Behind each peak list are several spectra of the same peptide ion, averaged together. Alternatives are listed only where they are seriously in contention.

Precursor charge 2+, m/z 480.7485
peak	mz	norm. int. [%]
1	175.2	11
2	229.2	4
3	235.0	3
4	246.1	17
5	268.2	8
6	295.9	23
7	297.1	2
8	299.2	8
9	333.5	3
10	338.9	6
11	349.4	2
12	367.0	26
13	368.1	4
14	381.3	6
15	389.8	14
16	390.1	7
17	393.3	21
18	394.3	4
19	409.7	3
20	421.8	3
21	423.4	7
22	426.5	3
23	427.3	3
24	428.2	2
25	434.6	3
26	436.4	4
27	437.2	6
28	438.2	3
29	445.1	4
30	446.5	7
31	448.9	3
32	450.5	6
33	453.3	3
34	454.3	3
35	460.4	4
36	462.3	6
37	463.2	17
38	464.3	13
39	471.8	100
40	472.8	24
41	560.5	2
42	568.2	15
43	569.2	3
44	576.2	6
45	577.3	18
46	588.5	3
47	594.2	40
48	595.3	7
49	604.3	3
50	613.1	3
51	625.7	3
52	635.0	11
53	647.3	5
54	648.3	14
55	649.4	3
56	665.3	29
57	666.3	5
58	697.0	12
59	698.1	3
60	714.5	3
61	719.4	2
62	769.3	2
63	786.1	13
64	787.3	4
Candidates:
1. Q[Gln->pyro-Glu]AIANSFAR, 99%
Modifications: cyclisation to pyroglutamate on Q1; Formula: C42H65N13O13; Calculated mass: 959.4825 Da; Intensity explained: 67%; Bond coverage: 6 of 8; Protein: UPF0352 protein YejL (yejL, P0AD24); Taxon: Escherichia coli; Order taken from the database: Q1-A2, N5-S6
Peaks accounted for: y1 at 175.2; y2 at 246.1; a3 at 268.2; b3 at 295.9; b4 at 367.0; b4 iso1 at 368.1; y7^2+ at 389.8; y3 at 393.3; y3 iso1 at 394.3; b5-H2O or y4-NH3 at 463.2; precursor-H2O^2+ at 471.8; b6 at 568.2; b6 iso1 at 569.2; y5-H2O at 576.2; y5-NH3 at 577.3; y5 at 594.2; y5 iso1 at 595.3; y6-H2O at 647.3; y6-NH3 at 648.3; y6-NH3 iso1 at 649.4; y6 at 665.3; y6 iso1 at 666.3; b8-NH3 at 769.3; b8 at 786.1

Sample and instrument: The origin of the sample is Escherichia coli. Ions fragmented via CID. MS2 resolution: low (0.5 m/z tolerance).